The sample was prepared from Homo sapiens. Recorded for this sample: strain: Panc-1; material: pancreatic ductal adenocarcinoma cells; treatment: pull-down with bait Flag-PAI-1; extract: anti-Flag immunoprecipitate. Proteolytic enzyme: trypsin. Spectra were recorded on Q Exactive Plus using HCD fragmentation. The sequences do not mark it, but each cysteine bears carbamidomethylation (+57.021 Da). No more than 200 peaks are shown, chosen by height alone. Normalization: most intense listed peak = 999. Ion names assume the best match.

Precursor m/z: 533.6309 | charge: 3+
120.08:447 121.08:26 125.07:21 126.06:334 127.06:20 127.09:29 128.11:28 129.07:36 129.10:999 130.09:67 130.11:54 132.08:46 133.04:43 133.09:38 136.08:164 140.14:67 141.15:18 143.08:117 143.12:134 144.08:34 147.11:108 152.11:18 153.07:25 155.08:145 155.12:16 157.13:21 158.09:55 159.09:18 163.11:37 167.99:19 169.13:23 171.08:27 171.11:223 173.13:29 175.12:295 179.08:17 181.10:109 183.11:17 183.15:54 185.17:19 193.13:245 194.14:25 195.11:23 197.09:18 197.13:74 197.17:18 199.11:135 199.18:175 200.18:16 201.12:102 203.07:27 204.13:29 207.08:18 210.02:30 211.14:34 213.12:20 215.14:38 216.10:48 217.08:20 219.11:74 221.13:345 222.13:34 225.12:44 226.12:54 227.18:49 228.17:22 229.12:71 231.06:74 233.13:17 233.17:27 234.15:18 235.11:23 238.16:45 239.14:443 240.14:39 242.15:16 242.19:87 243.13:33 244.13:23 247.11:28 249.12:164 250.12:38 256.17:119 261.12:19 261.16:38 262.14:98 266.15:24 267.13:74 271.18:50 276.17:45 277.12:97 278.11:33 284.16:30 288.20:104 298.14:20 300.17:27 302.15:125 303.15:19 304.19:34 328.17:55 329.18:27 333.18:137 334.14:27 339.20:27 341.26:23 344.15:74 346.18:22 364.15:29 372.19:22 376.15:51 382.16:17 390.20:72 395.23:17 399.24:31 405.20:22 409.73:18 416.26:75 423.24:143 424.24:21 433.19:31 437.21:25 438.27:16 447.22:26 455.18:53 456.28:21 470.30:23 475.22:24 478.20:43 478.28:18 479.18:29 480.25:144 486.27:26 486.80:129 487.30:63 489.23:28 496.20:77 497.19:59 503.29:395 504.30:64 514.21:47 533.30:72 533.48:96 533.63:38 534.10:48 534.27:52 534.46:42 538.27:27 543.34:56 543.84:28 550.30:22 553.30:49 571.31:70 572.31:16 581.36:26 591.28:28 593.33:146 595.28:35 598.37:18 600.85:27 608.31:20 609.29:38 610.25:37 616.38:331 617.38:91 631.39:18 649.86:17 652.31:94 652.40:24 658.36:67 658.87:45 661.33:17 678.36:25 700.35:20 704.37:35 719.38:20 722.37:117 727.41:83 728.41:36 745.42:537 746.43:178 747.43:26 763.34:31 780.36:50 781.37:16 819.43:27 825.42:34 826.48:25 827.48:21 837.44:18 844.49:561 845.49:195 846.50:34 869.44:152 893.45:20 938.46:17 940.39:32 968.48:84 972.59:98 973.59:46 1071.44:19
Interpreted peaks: 143.08 a1 | 158.09 y1-NH3 | 171.08 b1 | 175.12 y1 | 256.17 a2 | 266.15 b2-H2O | 267.13 b2-NH3 | 271.18 y2-NH3 | 284.16 b2 | 288.20 y2 | 329.18 LSQ internal | 341.26 LKV internal | 344.15 LDD internal | 382.16 b3-NH3 | 399.24 y3-NH3 | 416.26 y3 | 456.28 DLKV internal | 470.30 LKVE internal | 478.28 y8-NH3++ | 486.27 y4-NH3 | 486.80 y8++ | 487.30 y8++ 13C | 496.20 b4-H2O | 497.19 b4-NH3 | 503.29 y4 | 504.30 y4 13C | 514.21 b4 | 543.34 y9++ | 543.84 y9++ 13C | 598.37 y5-H2O | 600.85 y10++ | 609.29 b5-H2O | 616.38 y5 | 617.38 y5 13C | 658.36 y11++ | 658.87 y11++ 13C | 704.37 b12-NH3++ | 727.41 y6-H2O | 728.41 y6-H2O 13C | 745.42 y6 | 746.43 y6 13C | 747.43 y6 13C2 | 826.48 y7-H2O | 837.44 b7-NH3 | 844.49 y7 | 845.49 y7 13C | 846.50 y7 13C2 | 972.59 y8 | 973.59 y8 13C
Top hit: [+42.0106]-QLDDLKVELSQLR
Conf.: moderate, 70%
Alternative assignments: anything else (very weak, 30%)